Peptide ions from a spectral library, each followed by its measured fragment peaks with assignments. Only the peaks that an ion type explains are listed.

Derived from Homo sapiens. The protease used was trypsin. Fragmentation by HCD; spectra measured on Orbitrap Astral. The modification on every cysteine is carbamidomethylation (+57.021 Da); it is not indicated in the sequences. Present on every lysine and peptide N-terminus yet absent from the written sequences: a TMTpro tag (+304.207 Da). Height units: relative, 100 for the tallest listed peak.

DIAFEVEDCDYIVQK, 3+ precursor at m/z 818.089
120.080	26	immonium F
136.075	39	immonium Y
290.198	22	y(2)^2
305.217	45	tag ion
420.240	38	b(1)
451.321	75	y(1)
562.351	49	y(2)-NH3
579.376	41	y(2)
604.363	73	b(3)
678.443	61	y(3)
751.433	50	b(4)
791.533	24	y(4)
880.471	100	b(5)
979.548	58	b(6)
Posterior probability: 99%